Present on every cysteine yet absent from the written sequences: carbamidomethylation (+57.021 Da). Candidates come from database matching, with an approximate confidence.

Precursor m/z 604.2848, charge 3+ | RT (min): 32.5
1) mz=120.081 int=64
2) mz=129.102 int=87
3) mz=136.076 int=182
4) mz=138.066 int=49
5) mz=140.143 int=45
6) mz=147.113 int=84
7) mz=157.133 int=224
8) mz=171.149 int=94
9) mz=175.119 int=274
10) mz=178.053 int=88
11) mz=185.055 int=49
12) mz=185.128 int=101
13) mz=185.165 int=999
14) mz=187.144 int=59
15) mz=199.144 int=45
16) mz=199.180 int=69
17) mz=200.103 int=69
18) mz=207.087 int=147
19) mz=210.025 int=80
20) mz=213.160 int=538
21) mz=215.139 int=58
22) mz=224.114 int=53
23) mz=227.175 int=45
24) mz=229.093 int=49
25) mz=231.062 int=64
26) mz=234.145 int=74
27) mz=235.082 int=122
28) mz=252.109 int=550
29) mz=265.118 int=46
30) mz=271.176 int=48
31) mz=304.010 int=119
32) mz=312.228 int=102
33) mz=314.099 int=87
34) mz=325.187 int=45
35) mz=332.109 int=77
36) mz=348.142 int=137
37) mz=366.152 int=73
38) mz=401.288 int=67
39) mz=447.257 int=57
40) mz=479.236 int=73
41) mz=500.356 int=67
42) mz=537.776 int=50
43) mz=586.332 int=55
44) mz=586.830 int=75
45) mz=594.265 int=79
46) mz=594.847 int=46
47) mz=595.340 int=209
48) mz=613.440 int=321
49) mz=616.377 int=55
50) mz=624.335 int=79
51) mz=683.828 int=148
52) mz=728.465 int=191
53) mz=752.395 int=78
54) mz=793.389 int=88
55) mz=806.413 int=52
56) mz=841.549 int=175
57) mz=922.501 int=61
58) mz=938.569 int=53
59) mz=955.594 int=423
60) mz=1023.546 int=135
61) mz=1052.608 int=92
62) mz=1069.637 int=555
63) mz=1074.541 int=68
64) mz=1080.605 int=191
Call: DDTIYEDEDVKEAIR, probability 90%
Modified residues: none
Mass error: +3.2 ppm
Species: Homo sapiens
Fragment assignments:
136.076 Y immonium
175.119 y(1)
231.062 b(2)
271.176 y(2)-NH3
314.099 b(3)-H2O
332.109 b(3)
537.776 y(9)^2+
616.377 y(5)
683.828 y(11)^2+
1074.541 y(9)
Likely interfering peptide: AITGIQAFTASK/2 at m/z 604.34, with y(1) 147.113, b(2) 185.128, y(2) 234.145, y(6) 624.335, y(7) 752.395, y(9) 922.501, y(10) 1023.546

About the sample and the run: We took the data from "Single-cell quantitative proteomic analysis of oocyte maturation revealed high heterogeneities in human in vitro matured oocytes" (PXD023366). Species of origin: Homo sapiens. Experimental condition: material: oocyte (single cell); time: metaphase II; treatment: in vitro maturation. The proteins had been digested by trypsin. MS instrument: Q Exactive HF | fragmentation: HCD.